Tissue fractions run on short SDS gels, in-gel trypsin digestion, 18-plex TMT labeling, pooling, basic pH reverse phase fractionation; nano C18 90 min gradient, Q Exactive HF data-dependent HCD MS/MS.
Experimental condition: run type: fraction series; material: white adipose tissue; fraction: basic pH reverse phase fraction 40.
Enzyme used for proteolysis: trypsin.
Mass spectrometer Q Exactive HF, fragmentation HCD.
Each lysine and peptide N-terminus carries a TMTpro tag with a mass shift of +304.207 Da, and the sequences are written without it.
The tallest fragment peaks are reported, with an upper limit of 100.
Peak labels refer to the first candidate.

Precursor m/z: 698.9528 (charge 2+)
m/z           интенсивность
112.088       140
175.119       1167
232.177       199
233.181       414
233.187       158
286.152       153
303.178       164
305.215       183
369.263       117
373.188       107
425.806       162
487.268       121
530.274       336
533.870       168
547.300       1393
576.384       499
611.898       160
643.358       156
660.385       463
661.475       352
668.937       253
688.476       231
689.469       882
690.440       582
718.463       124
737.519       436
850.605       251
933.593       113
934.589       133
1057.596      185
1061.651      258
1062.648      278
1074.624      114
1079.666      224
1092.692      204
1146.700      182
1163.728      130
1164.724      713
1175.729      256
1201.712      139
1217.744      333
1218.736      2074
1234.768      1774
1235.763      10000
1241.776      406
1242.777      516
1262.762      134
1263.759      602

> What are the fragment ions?
112.088 Imm-R-NH3, 175.119 y1, 305.215 whole tag, 530.274 y5-NH3, 547.300 y5, 611.898 b6++, 643.358 y6-NH3, 660.385 y6, 690.440 parent-NH3++, 737.519 b1, 850.605 b2

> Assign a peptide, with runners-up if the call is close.
KIAAMVR (0.85)

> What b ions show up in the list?
b1, b2 and b6.

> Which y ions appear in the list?
y1, y5 and y6.

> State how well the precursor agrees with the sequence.
Computed m/z 698.9513, giving +2.1 ppm error.

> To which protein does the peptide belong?
Dynein axonemal heavy chain 11 (Dnah11, E9Q7N9), residues 1208 to 1214.